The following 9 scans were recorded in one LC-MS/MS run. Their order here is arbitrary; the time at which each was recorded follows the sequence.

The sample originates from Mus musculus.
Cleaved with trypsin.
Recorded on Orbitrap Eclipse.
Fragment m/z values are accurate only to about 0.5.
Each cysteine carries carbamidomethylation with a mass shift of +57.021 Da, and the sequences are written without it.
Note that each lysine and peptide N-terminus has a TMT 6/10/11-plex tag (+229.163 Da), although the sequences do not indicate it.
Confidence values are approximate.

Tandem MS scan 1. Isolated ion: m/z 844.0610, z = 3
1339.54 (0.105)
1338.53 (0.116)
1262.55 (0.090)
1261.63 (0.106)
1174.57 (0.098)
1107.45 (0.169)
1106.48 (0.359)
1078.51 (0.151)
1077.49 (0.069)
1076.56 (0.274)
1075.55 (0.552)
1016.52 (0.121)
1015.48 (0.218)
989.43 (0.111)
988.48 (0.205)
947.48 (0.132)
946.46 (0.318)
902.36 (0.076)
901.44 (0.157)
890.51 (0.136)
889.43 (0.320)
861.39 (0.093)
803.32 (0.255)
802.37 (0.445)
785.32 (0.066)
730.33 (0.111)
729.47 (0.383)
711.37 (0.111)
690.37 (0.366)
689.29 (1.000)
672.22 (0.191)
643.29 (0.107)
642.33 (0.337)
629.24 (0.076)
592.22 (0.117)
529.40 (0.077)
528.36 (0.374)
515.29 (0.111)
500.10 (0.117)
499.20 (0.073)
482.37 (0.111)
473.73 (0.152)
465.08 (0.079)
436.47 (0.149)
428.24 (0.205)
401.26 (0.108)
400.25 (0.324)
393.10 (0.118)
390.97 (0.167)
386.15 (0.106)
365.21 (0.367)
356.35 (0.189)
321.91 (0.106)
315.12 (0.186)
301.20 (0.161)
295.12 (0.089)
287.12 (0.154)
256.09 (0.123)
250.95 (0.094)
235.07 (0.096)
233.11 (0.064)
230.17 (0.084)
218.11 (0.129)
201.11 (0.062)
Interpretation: AVQNSCGCYSVSSVLPGCAER - almost certain
Annotated peaks:
mz,ion
592.22,y5
689.29,y6
802.37,y7
901.44,y8
988.48,y9
1075.55,y10
1174.57,y11
1261.63,y12
301.20,b1
400.25,b2
201.11,b2^2
528.36,b3
642.33,b4
729.47,b5
365.21,b5^2
889.43,b6
946.46,b7
473.73,b7^2
1106.48,b8
287.12,y2-NH3
672.22,y6-NH3
785.32,y7-NH3
711.37,b5-H2O
1338.53,b10-H2O
861.39,a6
1078.51,b18^2 or a8
401.26,b2 isotope
529.40,b3 isotope
643.29,b4 isotope
690.37,y6 isotope
730.33,b5 isotope
803.32,y7 isotope
890.51,b6 isotope
902.36,y8 isotope
947.48,b7 isotope
989.43,y9 isotope
1076.56,y10 isotope
1107.45,b8 isotope
1262.55,y12 isotope
1339.54,b10-H2O isotope
Retention time: 35.8 min

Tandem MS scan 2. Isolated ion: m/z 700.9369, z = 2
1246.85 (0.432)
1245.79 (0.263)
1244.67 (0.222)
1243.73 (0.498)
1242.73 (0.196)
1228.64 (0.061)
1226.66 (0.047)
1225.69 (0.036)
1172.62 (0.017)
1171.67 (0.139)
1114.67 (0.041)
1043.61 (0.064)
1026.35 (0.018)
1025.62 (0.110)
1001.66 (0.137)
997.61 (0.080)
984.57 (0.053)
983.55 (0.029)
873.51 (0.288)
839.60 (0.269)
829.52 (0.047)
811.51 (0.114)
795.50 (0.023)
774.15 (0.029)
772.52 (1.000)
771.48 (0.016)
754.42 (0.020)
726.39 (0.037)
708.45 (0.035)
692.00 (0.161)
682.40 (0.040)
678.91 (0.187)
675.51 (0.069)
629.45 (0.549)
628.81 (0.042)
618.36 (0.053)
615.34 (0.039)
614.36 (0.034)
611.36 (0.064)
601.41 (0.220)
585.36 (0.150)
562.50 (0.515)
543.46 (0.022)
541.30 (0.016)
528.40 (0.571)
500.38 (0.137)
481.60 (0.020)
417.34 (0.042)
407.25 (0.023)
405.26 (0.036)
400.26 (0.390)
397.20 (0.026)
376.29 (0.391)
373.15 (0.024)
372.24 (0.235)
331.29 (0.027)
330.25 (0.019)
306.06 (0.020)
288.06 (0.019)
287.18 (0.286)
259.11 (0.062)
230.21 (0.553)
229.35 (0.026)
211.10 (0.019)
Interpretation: GLQTPIWK - almost certain
Annotated peaks:
mz,ion
376.29,y1
562.50,y2
675.51,y3
772.52,y4
873.51,y5
1001.66,y6
1114.67,y7
287.18,b1
400.26,b2
528.40,b3
629.45,b4
726.39,b5
839.60,b6
1025.62,b7
983.55,y6-H2O
984.57,y6-NH3
611.36,b4-H2O
708.45,b5-H2O
259.11,a1
372.24,a2
500.38,a3
601.41,a4
811.51,a6
997.61,a7
692.00,p-H2O^2
Retention time: 40.3 min

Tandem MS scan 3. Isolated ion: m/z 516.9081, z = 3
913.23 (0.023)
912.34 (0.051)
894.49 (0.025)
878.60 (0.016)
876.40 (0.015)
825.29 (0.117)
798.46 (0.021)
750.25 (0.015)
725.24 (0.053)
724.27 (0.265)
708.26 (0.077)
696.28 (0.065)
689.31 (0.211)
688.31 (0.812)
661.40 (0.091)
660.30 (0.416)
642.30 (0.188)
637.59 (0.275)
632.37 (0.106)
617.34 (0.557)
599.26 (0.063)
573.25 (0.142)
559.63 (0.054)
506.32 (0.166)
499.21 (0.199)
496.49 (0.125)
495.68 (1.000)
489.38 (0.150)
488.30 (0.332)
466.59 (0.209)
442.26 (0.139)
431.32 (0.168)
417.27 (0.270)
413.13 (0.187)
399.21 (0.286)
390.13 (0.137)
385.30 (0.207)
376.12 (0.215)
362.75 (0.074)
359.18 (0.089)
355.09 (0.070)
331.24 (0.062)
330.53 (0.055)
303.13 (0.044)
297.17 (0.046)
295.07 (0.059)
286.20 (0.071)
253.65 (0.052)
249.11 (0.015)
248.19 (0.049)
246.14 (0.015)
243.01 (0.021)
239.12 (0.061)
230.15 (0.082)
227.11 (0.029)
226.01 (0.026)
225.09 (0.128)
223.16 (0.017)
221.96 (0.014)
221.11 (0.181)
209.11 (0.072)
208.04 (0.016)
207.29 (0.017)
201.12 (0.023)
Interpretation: EM(ox)MSHAEGQQR - highly likely
Annotated peaks:
mz,ion
303.13,y2
488.30,y4
617.34,y5
688.31,y6
825.29,y7
912.34,y8
359.18,b1
506.32,b2
724.27,b4
466.59,b6^2
286.20,y2-NH3
894.49,y8-H2O
331.24,a1
413.13,y7^2 or y3-H2O
431.32,y3 or b5^2
689.31,y6 isotope
725.24,b4 isotope
913.23,y8 isotope
Retention time: 9.4 min

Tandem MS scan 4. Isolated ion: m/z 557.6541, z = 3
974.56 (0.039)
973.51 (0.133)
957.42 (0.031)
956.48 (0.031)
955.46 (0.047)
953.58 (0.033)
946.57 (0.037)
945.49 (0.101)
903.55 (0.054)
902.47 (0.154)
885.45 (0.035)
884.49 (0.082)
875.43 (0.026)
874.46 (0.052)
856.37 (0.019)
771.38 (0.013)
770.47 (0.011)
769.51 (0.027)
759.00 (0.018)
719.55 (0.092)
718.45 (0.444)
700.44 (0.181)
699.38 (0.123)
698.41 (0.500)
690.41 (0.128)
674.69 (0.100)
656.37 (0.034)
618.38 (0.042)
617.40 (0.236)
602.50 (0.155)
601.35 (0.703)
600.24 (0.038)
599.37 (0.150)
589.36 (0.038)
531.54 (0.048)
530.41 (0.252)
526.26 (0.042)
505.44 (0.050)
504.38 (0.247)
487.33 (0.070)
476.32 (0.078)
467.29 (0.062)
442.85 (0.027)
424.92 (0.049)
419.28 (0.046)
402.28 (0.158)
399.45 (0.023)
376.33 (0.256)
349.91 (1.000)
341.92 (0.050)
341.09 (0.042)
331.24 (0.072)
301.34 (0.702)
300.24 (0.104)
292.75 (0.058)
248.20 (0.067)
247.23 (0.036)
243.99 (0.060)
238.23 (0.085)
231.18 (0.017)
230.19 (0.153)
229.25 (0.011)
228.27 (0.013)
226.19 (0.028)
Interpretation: TAQSTPSAPPQK - almost certain
Annotated peaks:
mz,ion
376.33,y1
504.38,y2
601.35,y3
301.34,y3^2
698.41,y4
349.91,y4^2
769.51,y5
953.58,y7
331.24,b1
402.28,b2
530.41,b3
617.40,b4
718.45,b5
902.47,b7
973.51,b8
599.37,b4-H2O
700.44,b5-H2O
884.49,b7-H2O
589.36,a4
690.41,a5
505.44,y2 isotope
531.54,b3 isotope
600.24,b4-H2O isotope
602.50,y3 isotope
618.38,b4 isotope
699.38,y4 isotope
719.55,b5 isotope
770.47,y5 isotope
903.55,b7 isotope
974.56,b8 isotope
Retention time: 15.6 min

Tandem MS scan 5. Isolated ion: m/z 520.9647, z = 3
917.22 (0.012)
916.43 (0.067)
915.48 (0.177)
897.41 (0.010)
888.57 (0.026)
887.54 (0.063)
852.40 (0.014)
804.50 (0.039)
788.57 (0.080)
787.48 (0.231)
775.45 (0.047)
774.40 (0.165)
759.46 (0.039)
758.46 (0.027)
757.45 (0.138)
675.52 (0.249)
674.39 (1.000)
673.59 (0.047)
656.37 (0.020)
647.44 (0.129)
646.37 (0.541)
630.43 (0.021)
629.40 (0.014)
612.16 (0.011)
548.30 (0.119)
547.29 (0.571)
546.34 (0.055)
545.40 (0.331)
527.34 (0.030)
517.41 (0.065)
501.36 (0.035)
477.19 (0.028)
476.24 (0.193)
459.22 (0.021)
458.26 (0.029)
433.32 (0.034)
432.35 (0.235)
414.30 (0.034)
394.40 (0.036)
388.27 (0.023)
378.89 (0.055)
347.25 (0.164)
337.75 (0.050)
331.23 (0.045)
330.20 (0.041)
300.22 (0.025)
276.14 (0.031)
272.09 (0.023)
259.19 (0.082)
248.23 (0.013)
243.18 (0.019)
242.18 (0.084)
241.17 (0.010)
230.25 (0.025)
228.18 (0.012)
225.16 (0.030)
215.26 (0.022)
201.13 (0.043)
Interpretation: TTIELQVAEATR - almost certain
Annotated peaks:
mz,ion
276.14,y2
347.25,y3
476.24,y4
547.29,y5
646.37,y6
774.40,y7
887.54,y8
331.23,b1
432.35,b2
545.40,b3
674.39,b4
787.48,b5
915.48,b6
259.19,y2-NH3
330.20,y3-NH3
757.45,y7-NH3
414.30,b2-H2O
527.34,b3-H2O
656.37,b4-H2O
517.41,a3
759.46,a5
433.32,b2 isotope
477.19,y4 isotope
546.34,b3 isotope
548.30,y5 isotope
647.44,y6 isotope
675.52,b4 isotope
758.46,y7-NH3 isotope
775.45,y7 isotope
788.57,b5 isotope
888.57,y8 isotope
916.43,b6 isotope
Retention time: 35.7 min

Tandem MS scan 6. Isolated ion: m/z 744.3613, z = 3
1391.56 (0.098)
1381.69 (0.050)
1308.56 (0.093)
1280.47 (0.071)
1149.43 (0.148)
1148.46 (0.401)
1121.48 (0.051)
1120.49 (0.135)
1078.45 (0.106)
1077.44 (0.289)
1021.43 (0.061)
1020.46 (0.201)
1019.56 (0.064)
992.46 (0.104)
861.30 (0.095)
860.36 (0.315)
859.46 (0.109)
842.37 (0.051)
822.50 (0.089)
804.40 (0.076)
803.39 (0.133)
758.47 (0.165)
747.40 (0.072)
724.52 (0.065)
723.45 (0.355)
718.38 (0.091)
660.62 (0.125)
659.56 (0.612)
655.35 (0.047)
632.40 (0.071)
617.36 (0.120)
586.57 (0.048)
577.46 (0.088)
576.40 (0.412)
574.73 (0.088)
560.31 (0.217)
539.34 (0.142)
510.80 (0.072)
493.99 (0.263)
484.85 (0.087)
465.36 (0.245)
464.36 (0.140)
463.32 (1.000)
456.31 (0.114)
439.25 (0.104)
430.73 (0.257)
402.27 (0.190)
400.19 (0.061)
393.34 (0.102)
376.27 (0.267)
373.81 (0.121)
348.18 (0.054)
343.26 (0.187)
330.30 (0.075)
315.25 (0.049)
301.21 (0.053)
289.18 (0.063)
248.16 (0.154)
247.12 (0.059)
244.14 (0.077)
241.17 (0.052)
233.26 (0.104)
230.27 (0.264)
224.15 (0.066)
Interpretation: LGCGEGGCGACTVM(ox)ISK - almost certain
Annotated peaks:
mz,ion
376.27,y1
463.32,y2
576.40,y3
723.45,y4
822.50,y5
343.26,b1
400.19,b2
560.31,b3
617.36,b4
373.81,b5^2
803.39,b6
402.27,b6^2
860.36,b7
430.73,b7^2
1020.46,b8
510.80,b8^2
1077.44,b9
539.34,b9^2
1148.46,b10
574.73,b10^2
1308.56,b11
842.37,b7-H2O
1391.56,b12-H2O
315.25,a1
718.38,a5
464.36,y2 isotope
577.46,y3 isotope
724.52,y4 isotope
861.30,b7 isotope
1021.43,b8 isotope
1078.45,b9 isotope
1149.43,b10 isotope
Retention time: 31.6 min

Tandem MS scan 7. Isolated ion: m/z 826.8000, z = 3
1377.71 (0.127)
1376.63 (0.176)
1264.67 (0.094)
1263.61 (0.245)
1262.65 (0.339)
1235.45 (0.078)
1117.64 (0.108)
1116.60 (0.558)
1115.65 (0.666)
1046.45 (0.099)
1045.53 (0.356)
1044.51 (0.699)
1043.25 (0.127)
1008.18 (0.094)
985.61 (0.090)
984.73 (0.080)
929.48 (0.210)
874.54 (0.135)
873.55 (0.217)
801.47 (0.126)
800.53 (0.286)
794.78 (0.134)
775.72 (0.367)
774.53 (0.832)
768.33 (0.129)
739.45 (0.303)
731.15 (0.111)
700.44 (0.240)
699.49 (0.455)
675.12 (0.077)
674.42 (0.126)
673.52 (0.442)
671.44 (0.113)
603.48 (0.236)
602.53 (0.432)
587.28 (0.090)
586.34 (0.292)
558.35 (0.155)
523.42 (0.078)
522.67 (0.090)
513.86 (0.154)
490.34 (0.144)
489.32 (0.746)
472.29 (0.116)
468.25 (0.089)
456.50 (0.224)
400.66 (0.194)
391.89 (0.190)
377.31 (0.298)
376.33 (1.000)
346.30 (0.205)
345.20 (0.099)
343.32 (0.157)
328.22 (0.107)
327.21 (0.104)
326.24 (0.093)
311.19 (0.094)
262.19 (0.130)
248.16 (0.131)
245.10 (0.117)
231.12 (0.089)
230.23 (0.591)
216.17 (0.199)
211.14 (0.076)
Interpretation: IENLTEDAFNTQVTALIK - almost certain
Annotated peaks:
mz,ion
376.33,y1
489.32,y2
602.53,y3
673.52,y4
774.53,y5
873.55,y6
343.32,b1
472.29,b2
586.34,b3
699.49,b4
800.53,b5
929.48,b6
1044.51,b7
1115.65,b8
1262.65,b9
1376.63,b10
739.45,b11^2
1043.25,b17-H2O^2
558.35,a3
671.44,a4
377.31,y1 isotope
490.34,y2 isotope
587.28,b3 isotope
674.42,y4 isotope
700.44,b4 isotope
801.47,b5 isotope
874.54,y6 isotope
1045.53,b7 isotope
1116.60,b8 isotope
1263.61,b9 isotope
1377.71,b10 isotope
Retention time: 62.4 min

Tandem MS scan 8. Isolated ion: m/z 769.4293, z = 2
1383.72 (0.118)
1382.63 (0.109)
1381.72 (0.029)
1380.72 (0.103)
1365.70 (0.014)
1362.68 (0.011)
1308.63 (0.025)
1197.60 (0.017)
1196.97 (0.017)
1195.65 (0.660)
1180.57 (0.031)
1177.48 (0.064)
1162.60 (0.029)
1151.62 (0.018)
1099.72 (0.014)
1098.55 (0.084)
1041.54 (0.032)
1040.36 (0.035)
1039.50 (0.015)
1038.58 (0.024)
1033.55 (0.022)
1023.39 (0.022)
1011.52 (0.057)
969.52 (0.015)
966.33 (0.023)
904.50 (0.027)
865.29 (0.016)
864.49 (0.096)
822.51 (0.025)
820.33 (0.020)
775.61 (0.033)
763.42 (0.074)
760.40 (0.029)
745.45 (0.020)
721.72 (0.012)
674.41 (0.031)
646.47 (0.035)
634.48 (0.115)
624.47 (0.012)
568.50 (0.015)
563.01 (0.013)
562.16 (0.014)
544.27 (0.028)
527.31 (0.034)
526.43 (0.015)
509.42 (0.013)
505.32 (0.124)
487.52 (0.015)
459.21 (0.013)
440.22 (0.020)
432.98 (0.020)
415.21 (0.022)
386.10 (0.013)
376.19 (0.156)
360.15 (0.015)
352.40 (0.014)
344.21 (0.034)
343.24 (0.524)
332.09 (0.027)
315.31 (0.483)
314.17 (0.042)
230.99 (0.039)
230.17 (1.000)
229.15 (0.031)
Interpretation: LPSFTEEEK - almost certain
Annotated peaks:
mz,ion
376.19,y1
505.32,y2
634.48,y3
763.42,y4
864.49,y5
432.98,y5^2
1011.52,y6
1098.55,y7
1195.65,y8
343.24,b1
527.31,b3
674.41,b4
775.61,b5
904.50,b6
1033.55,b7
1162.60,b8
745.45,y4-H2O
315.31,a1
646.47,a4
760.40,p-H2O^2
865.29,y5 isotope
1099.72,y7 isotope
Retention time: 37.4 min

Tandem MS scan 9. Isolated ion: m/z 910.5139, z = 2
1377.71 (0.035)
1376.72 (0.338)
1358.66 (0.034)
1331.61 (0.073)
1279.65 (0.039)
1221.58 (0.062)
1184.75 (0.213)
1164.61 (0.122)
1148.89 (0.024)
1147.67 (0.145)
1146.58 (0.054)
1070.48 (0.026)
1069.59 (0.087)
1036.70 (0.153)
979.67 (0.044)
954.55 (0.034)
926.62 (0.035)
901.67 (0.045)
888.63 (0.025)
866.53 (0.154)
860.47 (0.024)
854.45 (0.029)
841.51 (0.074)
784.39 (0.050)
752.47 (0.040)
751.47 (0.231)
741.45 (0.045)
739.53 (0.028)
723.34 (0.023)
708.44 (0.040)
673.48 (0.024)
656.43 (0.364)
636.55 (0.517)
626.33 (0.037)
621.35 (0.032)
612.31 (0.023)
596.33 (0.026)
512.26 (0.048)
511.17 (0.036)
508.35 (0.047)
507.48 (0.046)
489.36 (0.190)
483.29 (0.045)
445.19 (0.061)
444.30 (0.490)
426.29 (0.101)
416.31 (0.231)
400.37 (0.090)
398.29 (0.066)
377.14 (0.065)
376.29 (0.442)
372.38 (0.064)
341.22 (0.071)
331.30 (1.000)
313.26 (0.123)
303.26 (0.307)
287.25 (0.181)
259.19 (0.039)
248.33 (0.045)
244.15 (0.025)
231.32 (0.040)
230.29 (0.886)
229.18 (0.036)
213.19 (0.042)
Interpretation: TLPDQGLDDFLK - almost certain
Annotated peaks:
mz,ion
376.29,y1
489.36,y2
636.55,y3
751.47,y4
866.53,y5
979.67,y6
1036.70,y7
1164.61,y8
1279.65,y9
1376.72,y10
331.30,b1
444.30,b2
656.43,b4
784.39,b5
841.51,b6
954.55,b7
1069.59,b8
1184.75,b9
1331.61,b10
1146.58,y8-H2O
1147.67,y8-NH3
1358.66,y10-H2O
426.29,b2-H2O
303.26,a1
416.31,a2
926.62,a7
901.67,p-H2O^2
377.14,y1 isotope
445.19,b2 isotope
752.47,y4 isotope
1070.48,b8 isotope
1377.71,y10 isotope
Retention time: 51.9 min